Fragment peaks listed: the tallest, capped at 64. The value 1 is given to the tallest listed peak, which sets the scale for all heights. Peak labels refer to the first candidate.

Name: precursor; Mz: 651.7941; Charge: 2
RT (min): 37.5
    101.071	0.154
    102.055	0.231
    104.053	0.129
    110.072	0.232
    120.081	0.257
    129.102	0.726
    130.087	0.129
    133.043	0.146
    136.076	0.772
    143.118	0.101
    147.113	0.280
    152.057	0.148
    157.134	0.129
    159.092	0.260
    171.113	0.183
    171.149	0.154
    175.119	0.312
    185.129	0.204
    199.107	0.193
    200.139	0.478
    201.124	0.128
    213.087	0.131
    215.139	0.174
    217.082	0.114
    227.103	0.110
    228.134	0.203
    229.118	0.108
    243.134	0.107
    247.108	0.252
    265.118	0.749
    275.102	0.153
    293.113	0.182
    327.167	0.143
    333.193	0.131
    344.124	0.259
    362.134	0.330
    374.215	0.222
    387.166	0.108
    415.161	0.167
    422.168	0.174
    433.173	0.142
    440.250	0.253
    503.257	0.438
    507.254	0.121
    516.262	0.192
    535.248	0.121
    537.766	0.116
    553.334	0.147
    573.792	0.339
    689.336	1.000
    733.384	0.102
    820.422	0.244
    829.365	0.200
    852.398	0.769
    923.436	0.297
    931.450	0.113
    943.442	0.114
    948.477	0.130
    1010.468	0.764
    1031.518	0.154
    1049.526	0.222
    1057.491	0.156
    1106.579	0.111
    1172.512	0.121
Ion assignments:
  175.12 y1 +R
  374.22 y3 +QA
  503.26 y4 +E
  689.34 y5 +W
  852.40 y6 +Y
  923.44 y7 +A
  1010.47 y8 +S
  293.11 b2 +EY
  275.10 b2-H2O
  362.13 b3-H2O
  433.17 b4-H2O
  102.06 a1
  265.12 a2
  101.07 imm(Q)
  136.08 imm(Y)
  159.09 imm(W)
Candidates, best first: {"EYSAYWEQAR": "99%"}
Chemical formula: C59H79N15O19; Share of listed intensity explained: 44%; Cleavages seen: 7 of 9; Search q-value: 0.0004; Protein: Pyruvate carboxylase (LOC116302224, A0A6P8IKJ8); Position in protein: 848-857; Cleavage: one end was not made by the enzyme; Order not shown by the fragments: E1-Y2, Q8-A9

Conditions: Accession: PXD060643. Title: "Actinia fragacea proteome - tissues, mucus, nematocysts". The biological source of the sample is Actinia fragacea. Conditions of this sample: extract: SDT buffer protein extract, trypsin digest. The enzyme used for digestion was trypsin. Fragment spectra were generated by HCD and measured on Q Exactive HF.